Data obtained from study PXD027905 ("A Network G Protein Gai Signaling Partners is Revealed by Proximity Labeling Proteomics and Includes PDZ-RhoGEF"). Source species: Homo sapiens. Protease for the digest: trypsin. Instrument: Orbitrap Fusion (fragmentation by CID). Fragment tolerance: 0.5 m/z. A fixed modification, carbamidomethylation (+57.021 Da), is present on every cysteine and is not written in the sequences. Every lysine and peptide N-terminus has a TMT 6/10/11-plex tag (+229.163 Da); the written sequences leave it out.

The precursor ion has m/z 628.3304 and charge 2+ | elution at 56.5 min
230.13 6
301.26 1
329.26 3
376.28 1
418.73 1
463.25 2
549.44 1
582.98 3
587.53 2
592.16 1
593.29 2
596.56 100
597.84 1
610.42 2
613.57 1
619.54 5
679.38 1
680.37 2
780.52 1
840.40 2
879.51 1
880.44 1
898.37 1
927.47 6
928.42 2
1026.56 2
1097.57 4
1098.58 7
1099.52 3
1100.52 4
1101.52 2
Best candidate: VSCSGCK (fairly high)
Mods: only the fixed ones; Share of listed intensity explained: 12%; Bonds covered: 3 of 6; From protein: Zinc finger MYM-type protein 4 (ZMYM4, Q5VZL5); Residues: 339-345; Taxon: Homo sapiens
Ions assigned: 301.26 -> a1+; 329.26 -> b1+; 376.28 -> y1+; 593.29 -> y3+; 619.54 -> parent-H2O++; 927.47 -> y6+; 928.42 -> y6+ iso1